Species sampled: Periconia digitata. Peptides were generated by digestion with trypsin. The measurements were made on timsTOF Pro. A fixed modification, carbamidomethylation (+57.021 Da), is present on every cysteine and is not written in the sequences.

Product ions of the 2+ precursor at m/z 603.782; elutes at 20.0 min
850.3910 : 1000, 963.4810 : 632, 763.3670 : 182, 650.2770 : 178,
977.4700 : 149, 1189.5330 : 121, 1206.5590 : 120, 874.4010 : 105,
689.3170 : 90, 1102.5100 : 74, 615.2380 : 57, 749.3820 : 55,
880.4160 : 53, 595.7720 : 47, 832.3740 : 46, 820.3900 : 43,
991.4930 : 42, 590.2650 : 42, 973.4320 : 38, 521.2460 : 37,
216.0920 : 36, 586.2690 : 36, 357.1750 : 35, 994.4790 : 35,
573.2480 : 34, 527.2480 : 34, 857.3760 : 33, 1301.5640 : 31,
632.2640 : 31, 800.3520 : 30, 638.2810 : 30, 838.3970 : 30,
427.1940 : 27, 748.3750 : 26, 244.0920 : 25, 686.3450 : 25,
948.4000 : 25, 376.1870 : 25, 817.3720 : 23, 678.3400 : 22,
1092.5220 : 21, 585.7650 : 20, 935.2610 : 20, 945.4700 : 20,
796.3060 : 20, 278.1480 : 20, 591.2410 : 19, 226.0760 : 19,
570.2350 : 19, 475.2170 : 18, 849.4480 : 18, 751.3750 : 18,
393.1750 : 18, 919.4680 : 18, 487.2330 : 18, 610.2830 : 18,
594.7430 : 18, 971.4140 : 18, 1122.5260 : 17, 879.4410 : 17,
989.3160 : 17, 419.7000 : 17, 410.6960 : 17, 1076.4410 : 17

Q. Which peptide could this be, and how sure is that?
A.
1) NEISLEQDMK (99%)

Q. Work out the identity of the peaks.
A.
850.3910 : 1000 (y7), 963.4810 : 632 (y8), 763.3670 : 182 (y6), 650.2770 : 178 (y5),
977.4700 : 149 (unknown), 1189.5330 : 121 (unknown), 1206.5590 : 120 (precursor), 874.4010 : 105 (unknown),
689.3170 : 90 (unknown), 1102.5100 : 74 (unknown), 615.2380 : 57 (unknown), 749.3820 : 55 (unknown),
880.4160 : 53 (unknown), 595.7720 : 47 (unknown), 832.3740 : 46 (y7-H2O), 820.3900 : 43 (unknown),
991.4930 : 42 (unknown), 590.2650 : 42 (unknown), 973.4320 : 38 (unknown), 521.2460 : 37 (y4),
216.0920 : 36 (unknown), 586.2690 : 36 (unknown), 357.1750 : 35 (b3), 994.4790 : 35 (unknown),
573.2480 : 34 (unknown), 527.2480 : 34 (unknown), 857.3760 : 33 (unknown), 1301.5640 : 31 (unknown),
632.2640 : 31 (y5-H2O), 800.3520 : 30 (unknown), 638.2810 : 30 (unknown), 838.3970 : 30 (unknown),
427.1940 : 27 (unknown), 748.3750 : 26 (unknown), 244.0920 : 25 (b2), 686.3450 : 25 (b6),
948.4000 : 25 (unknown), 376.1870 : 25 (unknown), 817.3720 : 23 (unknown), 678.3400 : 22 (unknown),
1092.5220 : 21 (y9), 585.7650 : 20 (unknown), 935.2610 : 20 (unknown), 945.4700 : 20 (y8-H2O),
796.3060 : 20 (unknown), 278.1480 : 20 (y2), 591.2410 : 19 (unknown), 226.0760 : 19 (unknown),
570.2350 : 19 (unknown), 475.2170 : 18 (unknown), 849.4480 : 18 (unknown), 751.3750 : 18 (unknown),
393.1750 : 18 (y3), 919.4680 : 18 (unknown), 487.2330 : 18 (unknown), 610.2830 : 18 (unknown),
594.7430 : 18 (unknown), 971.4140 : 18 (unknown), 1122.5260 : 17 (unknown), 879.4410 : 17 (unknown),
989.3160 : 17 (unknown), 419.7000 : 17 (unknown), 410.6960 : 17 (unknown), 1076.4410 : 17 (unknown)

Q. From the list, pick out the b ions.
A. b2, b3 and b6.